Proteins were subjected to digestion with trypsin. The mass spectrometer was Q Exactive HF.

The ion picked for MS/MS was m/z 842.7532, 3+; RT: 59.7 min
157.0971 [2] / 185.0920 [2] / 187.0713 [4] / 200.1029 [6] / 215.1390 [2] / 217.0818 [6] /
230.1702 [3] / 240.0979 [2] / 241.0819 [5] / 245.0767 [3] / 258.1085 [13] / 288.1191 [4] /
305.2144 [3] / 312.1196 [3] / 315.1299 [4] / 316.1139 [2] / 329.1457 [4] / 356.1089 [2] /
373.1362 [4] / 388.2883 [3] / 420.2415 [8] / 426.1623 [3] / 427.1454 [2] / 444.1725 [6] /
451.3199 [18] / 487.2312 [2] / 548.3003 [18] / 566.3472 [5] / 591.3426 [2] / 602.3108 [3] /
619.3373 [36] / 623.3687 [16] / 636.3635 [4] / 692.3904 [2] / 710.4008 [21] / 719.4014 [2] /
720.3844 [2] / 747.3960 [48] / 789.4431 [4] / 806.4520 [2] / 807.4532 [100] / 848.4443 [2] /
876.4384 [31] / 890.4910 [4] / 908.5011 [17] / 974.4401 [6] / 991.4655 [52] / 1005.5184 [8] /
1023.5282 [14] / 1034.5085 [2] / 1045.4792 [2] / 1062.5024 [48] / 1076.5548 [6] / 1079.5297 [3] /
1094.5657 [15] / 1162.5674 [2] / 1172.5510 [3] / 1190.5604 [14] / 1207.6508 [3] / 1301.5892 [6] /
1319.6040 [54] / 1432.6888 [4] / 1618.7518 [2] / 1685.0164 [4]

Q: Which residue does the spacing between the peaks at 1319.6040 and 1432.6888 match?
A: gap=113.0848; residue=leucine or isoleucine (L/I); residue mass=113.0841

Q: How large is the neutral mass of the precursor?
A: With 1.00728 as the proton mass, (m/z − 1.00728) × 3 = 2525.238 Da.

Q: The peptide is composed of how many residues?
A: 18 residues long.

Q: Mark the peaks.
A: y1+ +K[TMTpro] = 451.3199, y2+ +D = 566.3472, y3+ +G = 623.3687, y4+ +S = 710.4008, y5+ +P = 807.4532, y6+ +T = 908.5011, y7+ +D = 1023.5282, y8+ +A = 1094.5657, y9+ +I = 1207.6508, b1+ +[TMTpro]-D = 420.2415, b2+ +Q = 548.3003, b3+ +A = 619.3373, b4+ +Q = 747.3960, b5+ +E = 876.4384, b6+ +D = 991.4655, b7+ +A = 1062.5024, b8+ +Q = 1190.5604, b9+ +E = 1319.6040, b10+ +I = 1432.6888, b12+ +AD = 1618.7518, y4-H2O+ = 692.3904, y5-H2O+ = 789.4431, y6-H2O+ = 890.4910, y7-H2O+ = 1005.5184, y8-H2O+ = 1076.5548, b3-NH3+ = 602.3108, b6-NH3+ = 974.4401, b7-NH3+ = 1045.4792, b8-H2O+ = 1172.5510, b9-H2O+ = 1301.5892, a3+ = 591.3426, a4+ = 719.4014, a5+ = 848.4443, a7+ = 1034.5085, a8+ = 1162.5674, int(PS-CO) = 157.0971, int(PS) = 185.0920, int(DA) = 187.0713, int(QA) = 200.1029, int(DT) = 217.0818, int(QE-H2O) = 240.0979, int(ED) = 245.0767, int(QE) = 258.1085, int(ADT) = 288.1191, int(DAQ) = 315.1299, int(EDA) = 316.1139, int(AQE) = 329.1457, int(QED) = 373.1362, int(AQED) = 444.1725, whole tag = 305.2144

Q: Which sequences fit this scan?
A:
- [TMTpro]-DQAQEDAQEIADTPSGDK[TMTpro] | 0.99

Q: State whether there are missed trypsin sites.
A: There are none.

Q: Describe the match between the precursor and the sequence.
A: The calculated m/z equals 842.7532; accordingly, the error equals 0.0 ppm.

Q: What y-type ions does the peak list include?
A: y1, y2, y3, y4, y5, y6, y7, y8 and y9.